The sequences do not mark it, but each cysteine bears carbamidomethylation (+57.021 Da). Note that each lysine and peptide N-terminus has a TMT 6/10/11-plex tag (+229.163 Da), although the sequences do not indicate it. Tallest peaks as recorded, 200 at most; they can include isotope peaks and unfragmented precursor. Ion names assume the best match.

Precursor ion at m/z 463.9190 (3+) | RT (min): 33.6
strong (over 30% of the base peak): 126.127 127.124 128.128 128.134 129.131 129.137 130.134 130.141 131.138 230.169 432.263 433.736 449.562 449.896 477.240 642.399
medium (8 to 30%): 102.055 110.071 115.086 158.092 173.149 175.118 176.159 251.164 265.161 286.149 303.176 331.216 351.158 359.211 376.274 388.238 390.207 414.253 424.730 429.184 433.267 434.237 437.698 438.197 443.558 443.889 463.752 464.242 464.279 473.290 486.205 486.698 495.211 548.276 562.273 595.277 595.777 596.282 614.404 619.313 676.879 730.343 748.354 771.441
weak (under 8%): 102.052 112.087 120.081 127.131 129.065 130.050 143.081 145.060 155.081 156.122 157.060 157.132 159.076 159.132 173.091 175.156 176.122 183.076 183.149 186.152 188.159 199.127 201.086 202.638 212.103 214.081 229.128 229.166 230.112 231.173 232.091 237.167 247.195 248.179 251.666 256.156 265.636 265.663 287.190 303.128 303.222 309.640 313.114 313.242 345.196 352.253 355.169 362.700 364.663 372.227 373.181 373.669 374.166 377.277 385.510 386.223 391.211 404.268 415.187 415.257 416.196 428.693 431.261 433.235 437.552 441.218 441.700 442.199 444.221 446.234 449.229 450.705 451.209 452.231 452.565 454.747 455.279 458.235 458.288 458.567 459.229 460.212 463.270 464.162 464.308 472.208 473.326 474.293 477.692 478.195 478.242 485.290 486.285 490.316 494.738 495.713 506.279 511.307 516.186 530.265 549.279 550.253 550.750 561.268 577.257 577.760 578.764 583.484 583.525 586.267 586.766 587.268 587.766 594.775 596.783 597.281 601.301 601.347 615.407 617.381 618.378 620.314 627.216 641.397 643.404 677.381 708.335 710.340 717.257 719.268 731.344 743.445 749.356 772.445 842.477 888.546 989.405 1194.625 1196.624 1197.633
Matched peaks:
175.118 → y1 +R
303.176 → y3 +GA
390.207 → y4 +S
477.240 → y5 +S
548.276 → y6 +A
619.313 → y7 +A
748.354 → y8 +E
331.216 → b1 +T
432.263 → b2 +T
642.399 → b4 +PI
771.441 → b5 +E
842.477 → b6 +A
158.092 → y1-NH3
229.128 → y2-NH3
286.149 → y3-NH3
373.181 → y4-NH3
459.229 → y5-H2O
460.212 → y5-NH3
265.636 → y6-H2O++
601.301 → y7-H2O
730.343 → y8-H2O
414.253 → b2-H2O
511.307 → b3-H2O
1197.633 → b11-H2O
303.222 → a1
404.268 → a2
614.404 → a4
743.445 → a5
212.103 → AAS-H2O internal
214.081 → SSG-H2O internal
230.112 → AAS internal
232.091 → SSG internal
303.128 → ASSG internal
102.055 → Imm-E
112.087 → Imm-R-NH3
230.169 → intact tag
126.127 → reporter
127.124 → reporter
127.131 → reporter
128.128 → reporter
128.134 → reporter
129.131 → reporter
129.137 → reporter
130.134 → reporter
130.141 → reporter
131.138 → reporter
176.122 → y1 isotope
231.173 → intact tag isotope
391.211 → y4 isotope
415.257 → b2-H2O isotope
433.267 → b2 isotope
478.242 → y5 isotope
549.279 → y6 isotope
615.407 → a4 isotope
620.314 → y7 isotope
643.404 → b4 isotope
731.344 → y8-H2O isotope
749.356 → y8 isotope
772.445 → b5 isotope
Interpretation: TTPIEAASSGAR (0.99)
Chemical formula: C55[13C]4H101N16[15N]O21; Error: -8.0 ppm; Explained intensity: 53%; Backbone bonds with an ion: 9 of 11; Protein: Hematopoietic lineage cell-specific protein (Hcls1, P49710); Position in protein: 225-236; Protein's organism: Mus musculus; Measured neutral mass: 1388.735 Da

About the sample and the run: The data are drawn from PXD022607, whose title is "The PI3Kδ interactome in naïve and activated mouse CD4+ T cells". The sample was sourced from Mus musculus. Proteolysis was carried out with trypsin. Instrument: Q Exactive Plus, HCD.